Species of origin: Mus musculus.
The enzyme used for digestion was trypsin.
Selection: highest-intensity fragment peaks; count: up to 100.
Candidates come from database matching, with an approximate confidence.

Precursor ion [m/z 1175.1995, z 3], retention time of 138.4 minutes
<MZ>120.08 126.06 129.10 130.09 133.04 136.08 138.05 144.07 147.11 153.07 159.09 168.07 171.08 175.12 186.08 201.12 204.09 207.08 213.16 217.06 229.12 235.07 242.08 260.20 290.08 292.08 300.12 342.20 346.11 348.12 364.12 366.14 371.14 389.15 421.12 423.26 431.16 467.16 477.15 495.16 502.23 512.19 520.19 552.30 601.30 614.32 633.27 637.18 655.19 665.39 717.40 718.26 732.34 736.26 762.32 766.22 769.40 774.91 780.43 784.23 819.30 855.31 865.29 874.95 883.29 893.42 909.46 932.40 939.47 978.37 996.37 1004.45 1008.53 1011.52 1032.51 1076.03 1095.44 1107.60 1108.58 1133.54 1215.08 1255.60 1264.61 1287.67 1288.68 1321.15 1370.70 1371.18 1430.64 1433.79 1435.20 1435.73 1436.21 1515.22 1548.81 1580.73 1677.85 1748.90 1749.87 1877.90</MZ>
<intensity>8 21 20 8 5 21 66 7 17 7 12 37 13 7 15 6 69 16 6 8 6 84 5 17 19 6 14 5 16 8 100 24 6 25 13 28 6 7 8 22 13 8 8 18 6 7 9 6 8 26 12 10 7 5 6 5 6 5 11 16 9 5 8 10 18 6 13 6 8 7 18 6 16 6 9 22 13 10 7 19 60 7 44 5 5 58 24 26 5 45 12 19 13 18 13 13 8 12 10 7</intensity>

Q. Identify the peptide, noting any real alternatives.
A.
1. M(+15.99)SEMC(+57.02)EVLVYDSWEAEDPTKVVEDIEYLK (0.99)

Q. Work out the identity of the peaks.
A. y1-H2O (129.10), y1-NH3 (130.09), imm. C(cam) (133.04), imm. Y (136.08), y1 (147.11), imm. W (159.09), b2-CH4SO (171.08), int(EV-CO) (201.12), a2 (207.08), int(VL) (213.16), b2-H2O (217.06), int(EV) (229.12), b2 (235.07), y2 (260.20), int(C(+57.02)E) (290.08), int(MC(+57.02)) (292.08), b3-CH4SO (300.12), int(EVL) (342.20), b3-H2O (346.11), int(SEM) (348.12), b3 (364.12), int(C(+57.02)EV-H2O) (371.14), int(C(+57.02)EV) (389.15), int(EMC(+57.02)) (421.12), y3 (423.26), b4-CH4SO (431.16), a4 (467.16), b4-H2O (477.15), b4 (495.16), int(C(+57.02)EVL) (502.23), int(MC(+57.02)EV) (520.19), y4 (552.30), b5-H2O (637.18), b5 (655.19), y5 (665.39), y12++ (717.40), b6-H2O (766.22), y13++ (774.91), b6 (784.23), b7-CH4SO (819.30), a7 (855.31), b7-H2O (865.29), y15++ (874.95), b7 (883.29), y7 (909.46), y16++ (939.47), b8-H2O (978.37), b8 (996.37), y8 (1008.53), y17++ (1032.51), y18++ (1076.03), b9 (1095.44), y9 (1107.60), y19++ (1133.54), y20++ (1215.08), y21-H2O++ (1255.60), y21++ (1264.61), y22++ (1321.15), y12 (1433.79), y24++ (1435.20), y25++ (1515.22), y13 (1548.81), y26++ (1580.73), y14 (1677.85), y15 (1748.90)

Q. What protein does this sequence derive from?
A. NADH dehydrogenase [ubiquinone] 1 alpha subcomplex subunit 10, mitochondrial (Ndufa10, Q99LC3), residues 249 to 277.

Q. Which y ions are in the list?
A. y1, y2, y3, y4, y5, y7, y8, y9, y12, y13, y14, y15, y16, y17, y18, y19, y20, y21, y22, y24, y25 and y26.

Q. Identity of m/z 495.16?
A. The signal at m/z 495.16 is annotated b4: the first 4 residues (MSEM), charge 1+.

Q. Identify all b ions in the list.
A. b2, b3, b4, b5, b6, b7, b8 and b9.